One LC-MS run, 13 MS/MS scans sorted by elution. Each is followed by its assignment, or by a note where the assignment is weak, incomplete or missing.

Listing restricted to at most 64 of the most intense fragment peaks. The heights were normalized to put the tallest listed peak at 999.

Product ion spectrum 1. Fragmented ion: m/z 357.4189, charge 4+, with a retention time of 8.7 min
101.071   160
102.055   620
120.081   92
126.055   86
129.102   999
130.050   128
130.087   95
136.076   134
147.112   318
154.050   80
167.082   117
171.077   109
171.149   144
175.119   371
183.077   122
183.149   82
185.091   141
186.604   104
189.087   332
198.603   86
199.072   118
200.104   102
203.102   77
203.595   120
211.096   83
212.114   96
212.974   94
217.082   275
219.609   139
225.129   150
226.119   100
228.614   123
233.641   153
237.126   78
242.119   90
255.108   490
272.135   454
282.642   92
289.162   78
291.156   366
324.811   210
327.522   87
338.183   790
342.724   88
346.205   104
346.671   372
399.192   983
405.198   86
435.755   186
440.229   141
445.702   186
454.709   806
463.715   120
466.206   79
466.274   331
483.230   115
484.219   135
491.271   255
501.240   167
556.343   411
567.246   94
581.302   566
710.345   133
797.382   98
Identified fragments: {"y(1)": 175.119, "y(2)": 338.183, "y(3)": 466.274, "y(3)(2+)": 233.641, "y(4)": 581.302, "y(4)(2+)": 291.156, "y(5)": 710.345, "y(6)": 797.382, "y(6)(2+)": 399.192, "y(7)(2+)": 463.715, "b(2)": 272.135, "b(4)": 501.240, "y(3)-NH3(2+)": 225.129, "y(4)-NH3(2+)": 282.642, "y(5)-H2O(2+)": 346.671, "y(7)-H2O(2+)": 454.709, "b(2)-NH3": 255.108, "b(4)-H2O": 483.230, "b(4)-NH3": 484.219, "b(4)-H2O(2+)": 242.119, "internal ES-CO": 189.087, "internal ES-H2O": 199.072, "internal ES": 217.082, "Imm-Q": 101.071, "Imm-E": 102.055, "Imm-Y": 136.076}
Top candidate: N(deam)RQTESEDKYR (0.95)
Monoisotopic mass: 1425.6484 Da
Precursor mass error: -1.4 ppm
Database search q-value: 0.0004

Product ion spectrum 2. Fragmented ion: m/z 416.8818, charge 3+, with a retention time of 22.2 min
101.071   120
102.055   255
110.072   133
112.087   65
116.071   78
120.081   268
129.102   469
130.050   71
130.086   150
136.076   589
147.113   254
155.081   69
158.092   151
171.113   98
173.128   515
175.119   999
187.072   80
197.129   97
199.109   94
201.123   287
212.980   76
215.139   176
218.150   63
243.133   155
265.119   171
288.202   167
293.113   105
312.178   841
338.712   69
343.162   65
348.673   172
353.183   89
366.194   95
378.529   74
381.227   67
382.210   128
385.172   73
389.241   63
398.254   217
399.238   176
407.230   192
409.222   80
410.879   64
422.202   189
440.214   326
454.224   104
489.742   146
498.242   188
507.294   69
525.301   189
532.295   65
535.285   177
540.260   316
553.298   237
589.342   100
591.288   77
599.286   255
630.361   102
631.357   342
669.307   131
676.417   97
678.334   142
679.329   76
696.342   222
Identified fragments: {"y(1)": 175.119, "y(2)": 312.178, "y(4)": 498.242, "y(5)": 599.286, "y(6)": 696.342, "y(6)(2+)": 348.673, "b(4)": 353.183, "b(5)": 440.214, "b(6)": 553.298, "y(1)-NH3": 158.092, "y(6)-H2O": 678.334, "b(5)-H2O": 422.202, "b(6)-H2O": 535.285, "a(6)": 525.301, "p-H2O(3+)": 410.879, "internal PSAS": 343.162, "internal PTAD": 385.172, "Imm-H": 110.072, "Imm-R-NH3": 112.087}
Top candidate: PPSASLPTADHR (0.99)
Monoisotopic mass: 1247.6258 Da
Precursor mass error: -1.8 ppm
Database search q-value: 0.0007

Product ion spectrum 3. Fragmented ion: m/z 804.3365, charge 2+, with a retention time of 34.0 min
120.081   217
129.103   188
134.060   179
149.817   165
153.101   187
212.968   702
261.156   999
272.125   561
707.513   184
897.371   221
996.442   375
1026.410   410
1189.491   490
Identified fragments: {"y(3)": 261.156, "y(8)": 897.371, "y(9)": 1026.410, "y(10)": 1189.491, "b(3)": 272.125, "b(8)": 996.442, "y(1)-H2O": 129.103, "Imm-F": 120.081}
Top candidate: GDVFYEERAC(triox)EGGK (0.35)

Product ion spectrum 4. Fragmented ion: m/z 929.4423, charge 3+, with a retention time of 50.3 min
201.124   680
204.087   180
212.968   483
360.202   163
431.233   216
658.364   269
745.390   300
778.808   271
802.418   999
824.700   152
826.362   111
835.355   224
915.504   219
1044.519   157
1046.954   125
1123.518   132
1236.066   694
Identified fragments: {"y(4)": 360.202, "y(5)": 431.233, "y(8)": 658.364, "y(9)": 745.390, "y(10)": 802.418, "y(11)": 915.504, "y(26)(2+)": 1236.066, "b(2)": 201.124}
Top candidate: SLLPEEGRDNAGGGEEEELGSGGLAGGAR with an M+2 precursor (0.90)
Monoisotopic mass: 2783.2958 Da
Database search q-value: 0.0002

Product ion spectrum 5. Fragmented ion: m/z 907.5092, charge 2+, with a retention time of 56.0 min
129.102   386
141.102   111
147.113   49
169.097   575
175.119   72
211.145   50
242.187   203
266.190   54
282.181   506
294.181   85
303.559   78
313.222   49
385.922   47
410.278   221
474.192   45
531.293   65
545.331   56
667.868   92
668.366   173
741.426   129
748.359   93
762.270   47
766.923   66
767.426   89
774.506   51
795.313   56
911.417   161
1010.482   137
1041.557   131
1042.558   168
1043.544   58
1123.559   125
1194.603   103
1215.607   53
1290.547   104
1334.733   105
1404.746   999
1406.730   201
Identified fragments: {"y(1)": 175.119, "y(7)": 748.359, "y(8)": 911.417, "y(9)": 1010.482, "y(10)": 1123.559, "y(11)": 1194.603, "y(13)": 1404.746, "y(14)(2+)": 766.923, "b(2)": 169.097, "b(3)": 282.181, "b(4)": 410.278, "a(2)": 141.102, "internal PL": 211.145, "internal LK": 242.187, "internal ALK": 313.222, "y(14)(2+)+i": 767.426}
Top candidate: PALKPLALVYGEATSQR (0.99)
Monoisotopic mass: 1813.0098 Da
Precursor mass error: -3.3 ppm
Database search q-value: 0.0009

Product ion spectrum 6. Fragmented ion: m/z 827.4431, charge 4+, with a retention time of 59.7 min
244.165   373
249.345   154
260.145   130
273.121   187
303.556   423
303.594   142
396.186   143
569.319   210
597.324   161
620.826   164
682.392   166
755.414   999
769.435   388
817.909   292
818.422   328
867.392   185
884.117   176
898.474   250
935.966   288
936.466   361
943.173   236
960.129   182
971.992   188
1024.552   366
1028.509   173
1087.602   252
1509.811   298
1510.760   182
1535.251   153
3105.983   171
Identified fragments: {"y(10)": 1087.602, "y(19)(2+)": 971.992, "b(9)": 1024.552, "b(14)": 1509.811, "b(14)(2+)": 755.414, "b(18)(2+)": 898.474}
Top candidate: VKLNDGHFIPALGFGTGAPPEVPKSEAVEVTK with an M+2 precursor (0.60)

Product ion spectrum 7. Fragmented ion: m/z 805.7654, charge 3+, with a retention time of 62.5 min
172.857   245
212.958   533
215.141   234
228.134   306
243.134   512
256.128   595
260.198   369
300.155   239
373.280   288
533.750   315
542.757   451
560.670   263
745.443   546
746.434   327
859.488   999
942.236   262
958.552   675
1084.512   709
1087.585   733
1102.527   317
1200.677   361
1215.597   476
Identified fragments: {"y(2)": 260.198, "y(3)": 373.280, "y(7)": 745.443, "y(8)": 859.488, "y(9)": 958.552, "y(10)": 1087.585, "y(11)": 1200.677, "b(2)": 256.128, "b(10)": 1102.527, "b(11)": 1215.597, "b(10)-H2O": 1084.512, "b(10)-H2O(2+)": 542.757, "a(2)": 228.134, "internal IE": 243.134, "internal PTT": 300.155}
Top candidate: (fo)-QVGNM(ox)TKPTTIIEVNGDTVIIK (0.35)

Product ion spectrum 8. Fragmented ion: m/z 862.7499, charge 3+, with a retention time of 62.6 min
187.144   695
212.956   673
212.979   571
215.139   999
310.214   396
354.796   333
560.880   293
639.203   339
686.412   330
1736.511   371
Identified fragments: {"b(2)": 215.139, "b(3)-H2O": 310.214, "a(2)": 187.144}
Top candidate: LTLTAPAPFADETSC(pam)LC(pam)QAPHEK with an M+1 precursor (0.60)

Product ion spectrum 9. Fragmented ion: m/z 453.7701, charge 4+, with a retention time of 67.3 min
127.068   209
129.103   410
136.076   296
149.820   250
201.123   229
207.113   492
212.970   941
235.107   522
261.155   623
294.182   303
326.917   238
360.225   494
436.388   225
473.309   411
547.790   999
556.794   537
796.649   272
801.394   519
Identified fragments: {"y(2)": 261.155, "y(3)": 360.225, "y(4)": 473.309, "b(7)": 801.394, "b(10)(2+)": 556.794, "y(1)-H2O": 129.103, "b(10)-H2O(2+)": 547.790}
Top candidate: DNHLAHLPLTLILVNK with an M+1 precursor (0.90)
Monoisotopic mass: 1810.0465 Da
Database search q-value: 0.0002

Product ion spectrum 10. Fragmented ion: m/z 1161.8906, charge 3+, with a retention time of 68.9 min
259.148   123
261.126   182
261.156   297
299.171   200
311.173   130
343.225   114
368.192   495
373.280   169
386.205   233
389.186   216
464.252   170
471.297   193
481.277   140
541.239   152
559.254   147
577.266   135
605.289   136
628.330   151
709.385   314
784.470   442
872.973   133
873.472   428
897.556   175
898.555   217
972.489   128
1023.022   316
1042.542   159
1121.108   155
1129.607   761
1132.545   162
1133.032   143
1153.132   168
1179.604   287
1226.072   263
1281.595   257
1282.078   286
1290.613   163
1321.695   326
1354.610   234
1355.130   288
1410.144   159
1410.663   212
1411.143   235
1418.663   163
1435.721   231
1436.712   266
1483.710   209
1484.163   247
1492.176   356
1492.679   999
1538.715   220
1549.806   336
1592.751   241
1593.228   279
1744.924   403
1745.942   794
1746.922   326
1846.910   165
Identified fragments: {"y(2)": 261.156, "y(6)": 709.385, "y(9)": 1042.542, "y(10)": 1179.604, "y(15)": 1846.910, "y(21)(2+)": 1226.072, "y(23)(2+)": 1354.610, "y(24)(2+)": 1418.663, "y(25)(2+)": 1492.176, "b(3)": 299.171, "b(4)": 386.205, "y(22)-NH3(2+)": 1281.595, "y(24)-NH3(2+)": 1410.144, "b(4)-H2O": 368.192, "b(5)-H2O": 481.277, "y(25)(2+)+i": 1492.679}
Top candidate: GLQSIFQEQGMTESVHTWQDHGYLATYINK with an M+2 precursor (0.85)
Monoisotopic mass: 3480.6409 Da
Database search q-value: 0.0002

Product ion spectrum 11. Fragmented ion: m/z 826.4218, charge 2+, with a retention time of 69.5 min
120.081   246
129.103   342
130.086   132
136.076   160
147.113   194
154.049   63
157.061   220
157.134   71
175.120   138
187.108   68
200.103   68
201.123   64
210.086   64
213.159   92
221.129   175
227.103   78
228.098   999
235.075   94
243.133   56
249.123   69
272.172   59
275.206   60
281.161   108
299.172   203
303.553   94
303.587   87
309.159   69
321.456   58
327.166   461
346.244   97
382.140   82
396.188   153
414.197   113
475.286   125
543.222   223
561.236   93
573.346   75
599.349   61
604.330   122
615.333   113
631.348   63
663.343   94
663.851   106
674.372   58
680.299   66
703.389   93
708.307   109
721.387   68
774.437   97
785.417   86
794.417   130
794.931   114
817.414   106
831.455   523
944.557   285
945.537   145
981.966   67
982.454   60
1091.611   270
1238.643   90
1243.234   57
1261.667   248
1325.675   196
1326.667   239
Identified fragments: {"y(1)": 147.113, "y(2)": 275.206, "y(3)": 346.244, "y(4)": 475.286, "y(5)": 604.330, "y(7)": 774.437, "y(8)": 831.455, "y(10)": 1091.611, "y(11)": 1238.643, "y(12)": 1325.675, "y(12)(2+)": 663.343, "b(1)": 157.061, "b(2)": 228.098, "b(3)": 327.166, "b(4)": 414.197, "b(5)": 561.236, "b(6)": 708.307, "y(1)-H2O": 129.103, "y(1)-NH3": 130.086, "y(12)-CH4SO(2+)": 631.348, "b(2)-H2O": 210.086, "b(3)-H2O": 309.159, "b(4)-H2O": 396.188, "b(5)-H2O": 543.222, "a(2)": 200.103, "a(3)": 299.172, "p-CH4SO(2+)": 794.417, "p-H2O(2+)": 817.414, "internal VS": 187.108, "internal SM(ox)": 235.075, "Imm-F": 120.081, "y(12)(2+)+i": 663.851, "y(12)+i": 1326.667}
Top candidate: (fo)-QAVSM(ox)FLGAVEEAKK (0.90)
Monoisotopic mass: 1650.8287 Da
Precursor mass error: +0.2 ppm
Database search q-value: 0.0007

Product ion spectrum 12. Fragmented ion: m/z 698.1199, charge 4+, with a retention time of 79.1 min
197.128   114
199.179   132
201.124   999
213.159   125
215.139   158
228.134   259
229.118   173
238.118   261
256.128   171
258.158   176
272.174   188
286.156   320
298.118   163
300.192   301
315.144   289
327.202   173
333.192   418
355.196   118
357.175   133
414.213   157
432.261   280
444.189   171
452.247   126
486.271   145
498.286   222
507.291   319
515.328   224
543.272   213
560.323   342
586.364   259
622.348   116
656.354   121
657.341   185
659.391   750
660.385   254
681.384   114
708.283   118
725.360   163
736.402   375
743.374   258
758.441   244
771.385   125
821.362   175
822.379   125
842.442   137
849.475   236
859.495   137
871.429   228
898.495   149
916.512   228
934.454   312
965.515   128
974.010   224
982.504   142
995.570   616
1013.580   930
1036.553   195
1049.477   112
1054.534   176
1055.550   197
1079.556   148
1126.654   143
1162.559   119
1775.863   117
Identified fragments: {"y(2)": 333.192, "y(3)": 432.261, "y(4)": 560.323, "y(5)": 659.391, "y(7)": 859.495, "y(8)": 916.512, "y(9)": 1013.580, "y(9)(2+)": 507.291, "y(10)": 1126.654, "y(17)(2+)": 974.010, "b(2)": 201.124, "b(3)": 300.192, "b(4)": 486.271, "b(6)": 743.374, "b(7)": 842.442, "b(15)": 1775.863, "y(9)-H2O": 995.570, "y(9)-H2O(2+)": 498.286, "y(17)-NH3(2+)": 965.515, "y(19)-NH3(2+)": 1079.556, "b(6)-H2O": 725.360, "internal IV": 213.159, "internal VQ": 228.134, "internal EV": 229.118, "internal PGT-H2O": 238.118, "internal PGT": 256.128, "internal VW-CO": 258.158, "internal VW": 286.156, "internal WQ": 315.144, "internal VVQ": 327.202, "internal PGTV": 355.196, "internal QEV": 357.175, "internal VWQ": 414.213, "internal WQE": 444.189}
Top candidate: SIVWQEVYDDEGKLLPGTVVQVWK with an M+1 precursor (0.99)
Monoisotopic mass: 2787.4483 Da
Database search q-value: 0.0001

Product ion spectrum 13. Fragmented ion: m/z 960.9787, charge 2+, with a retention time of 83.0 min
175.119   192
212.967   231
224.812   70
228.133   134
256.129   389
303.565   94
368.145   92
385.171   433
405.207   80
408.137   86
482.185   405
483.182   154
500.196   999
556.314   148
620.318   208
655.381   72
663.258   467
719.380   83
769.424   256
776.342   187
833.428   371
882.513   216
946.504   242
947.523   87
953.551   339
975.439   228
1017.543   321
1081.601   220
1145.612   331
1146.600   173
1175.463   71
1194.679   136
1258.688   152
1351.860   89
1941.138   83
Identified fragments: {"y(1)": 175.119, "y(5)": 620.318, "y(6)": 719.380, "y(7)": 833.428, "y(8)": 946.504, "y(9)": 1017.543, "y(10)": 1145.612, "y(11)": 1258.688, "b(2)": 256.129, "b(3)": 385.171, "b(4)": 500.196, "b(5)": 663.258, "b(6)": 776.342, "b(8)": 975.439, "y(5)-CH4SO": 556.314, "y(7)-CH4SO": 769.424, "y(8)-CH4SO": 882.513, "y(9)-CH4SO": 953.551, "y(10)-CH4SO": 1081.601, "b(3)-NH3": 368.145, "b(4)-H2O": 482.185, "a(2)": 228.133, "internal EDY": 408.137}
Top candidate: (fo)-NLEDYLQALNVNM(ox)ALR (0.90)
Monoisotopic mass: 1919.9411 Da
Precursor mass error: +0.9 ppm
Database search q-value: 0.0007

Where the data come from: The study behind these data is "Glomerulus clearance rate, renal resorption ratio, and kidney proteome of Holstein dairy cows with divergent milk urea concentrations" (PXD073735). Source species: Bos taurus. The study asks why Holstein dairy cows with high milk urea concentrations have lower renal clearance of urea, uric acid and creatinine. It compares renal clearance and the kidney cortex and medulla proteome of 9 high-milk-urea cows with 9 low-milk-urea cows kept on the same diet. Sample details: strain: German Holstein; material: kidney cortex and medulla; medium: total mixed ration, 15% crude protein. Enzyme used for proteolysis: trypsin. The instrument in this experiment was Q Exactive HF.